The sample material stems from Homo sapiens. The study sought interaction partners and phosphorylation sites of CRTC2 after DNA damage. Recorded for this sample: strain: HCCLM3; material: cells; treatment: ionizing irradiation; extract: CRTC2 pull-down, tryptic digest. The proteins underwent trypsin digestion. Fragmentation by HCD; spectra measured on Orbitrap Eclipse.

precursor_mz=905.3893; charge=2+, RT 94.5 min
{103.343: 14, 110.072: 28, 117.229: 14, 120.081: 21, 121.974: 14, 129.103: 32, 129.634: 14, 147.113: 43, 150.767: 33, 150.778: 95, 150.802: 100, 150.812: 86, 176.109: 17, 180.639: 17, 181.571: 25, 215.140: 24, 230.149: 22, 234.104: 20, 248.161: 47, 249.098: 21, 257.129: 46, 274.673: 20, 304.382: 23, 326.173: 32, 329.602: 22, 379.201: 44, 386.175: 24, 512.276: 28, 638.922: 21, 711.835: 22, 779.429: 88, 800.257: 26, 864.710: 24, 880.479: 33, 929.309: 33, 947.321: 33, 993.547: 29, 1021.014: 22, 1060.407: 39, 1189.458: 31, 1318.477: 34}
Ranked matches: {"EEEHDC(cam)FLEEIMTK": 0.99}
Modified residues: carbamidomethylation on C6
Chemical formula: C76H116N18O29S2
Calculated mass: 1808.7597 Da
Mass error: +2.4 ppm
Share of listed intensity explained: 33%
Backbone bonds with an ion: 9 of 13
Species: Homo sapiens
Precursor neutral mass: 1808.764 Da
Assignments: y1 = 147.113, y2 = 248.161, y3 = 379.201, y11(2+) = 711.835, b6 = 800.257, b7 = 947.321, b8 = 1060.407, b9 = 1189.458, b10 = 1318.477, y1-H2O = 129.103, y2-H2O = 230.149, b7-H2O = 929.309, imm H = 110.072, imm F = 120.081